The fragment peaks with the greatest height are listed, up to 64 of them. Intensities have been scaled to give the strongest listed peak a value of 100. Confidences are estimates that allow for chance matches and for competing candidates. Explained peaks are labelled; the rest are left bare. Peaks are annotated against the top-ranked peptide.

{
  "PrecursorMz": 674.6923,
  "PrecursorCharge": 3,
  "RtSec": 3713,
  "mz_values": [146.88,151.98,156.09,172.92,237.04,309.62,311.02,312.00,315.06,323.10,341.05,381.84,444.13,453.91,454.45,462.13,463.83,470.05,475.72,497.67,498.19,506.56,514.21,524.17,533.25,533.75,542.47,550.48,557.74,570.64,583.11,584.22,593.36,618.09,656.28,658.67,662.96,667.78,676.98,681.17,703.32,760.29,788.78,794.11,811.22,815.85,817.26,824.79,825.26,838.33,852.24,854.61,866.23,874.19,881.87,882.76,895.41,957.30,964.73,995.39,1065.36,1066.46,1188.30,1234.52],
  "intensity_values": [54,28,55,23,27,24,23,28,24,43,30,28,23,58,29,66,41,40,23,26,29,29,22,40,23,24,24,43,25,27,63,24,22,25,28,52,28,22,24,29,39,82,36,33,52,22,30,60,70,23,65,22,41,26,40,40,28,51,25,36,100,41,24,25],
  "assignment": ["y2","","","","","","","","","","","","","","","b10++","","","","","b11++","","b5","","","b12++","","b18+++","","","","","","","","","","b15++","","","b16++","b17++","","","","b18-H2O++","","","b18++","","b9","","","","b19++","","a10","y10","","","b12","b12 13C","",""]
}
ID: KAGKEPAAVAAAPATANENIAG
Est. probability: 0.99
Could also be: n/a
Mods: none; Molecular formula: C86H144N26O30; Calculated mass: 2021.0542 Da; Precursor mass error: +0.4 ppm; Bonds covered: 11 of 21; Source protein: 4-hydroxy-3-methylbut-2-enyl diphosphate reductase (ispH, Q0JZ73); Protein positions: 316-337; Species: Cupriavidus necator; Residues whose order the peaks leave open: K1-E5, P6-V9, P13-T15, A21-G22

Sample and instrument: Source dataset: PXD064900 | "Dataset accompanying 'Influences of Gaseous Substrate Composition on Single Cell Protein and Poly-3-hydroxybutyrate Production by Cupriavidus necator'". Sample organism: Cupriavidus necator H16. The digesting enzyme was trypsin. Acquired on Orbitrap Fusion Lumos. MS2 resolution: low (0.5 m/z tolerance).